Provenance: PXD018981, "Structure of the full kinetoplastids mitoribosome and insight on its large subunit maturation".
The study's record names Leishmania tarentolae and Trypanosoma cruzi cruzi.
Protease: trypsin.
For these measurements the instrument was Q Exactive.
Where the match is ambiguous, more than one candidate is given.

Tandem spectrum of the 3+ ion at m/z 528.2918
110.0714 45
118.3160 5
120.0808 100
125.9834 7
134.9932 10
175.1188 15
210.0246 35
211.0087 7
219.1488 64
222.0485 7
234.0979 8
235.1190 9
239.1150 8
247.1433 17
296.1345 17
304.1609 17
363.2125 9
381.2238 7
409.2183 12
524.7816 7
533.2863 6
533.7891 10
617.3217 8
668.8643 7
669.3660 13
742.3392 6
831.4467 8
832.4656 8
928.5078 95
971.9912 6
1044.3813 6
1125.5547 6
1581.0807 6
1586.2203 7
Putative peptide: VFLGTHPTLALEER
Posterior probability: 0.99
Modified residues: none
Formula: C72H115N19O21
Theoretical neutral mass: 1581.8515 Da
Mass error: +1.3 ppm
Share of listed intensity explained: 72%
Backbone bonds with an ion: 7 of 13
Measured neutral mass: 1581.854 Da
Identified fragments: immonium H (110.07), immonium F (120.08), y1 (175.12), a2 (219.15), int HP (235.12), int TH (239.12), b2 (247.14), int GTH (296.13), y2 (304.16), int LGTH (409.22), y9(2+) (533.29), y5 (617.32), y12(2+) (668.86), y7 (831.45), y8 (928.51)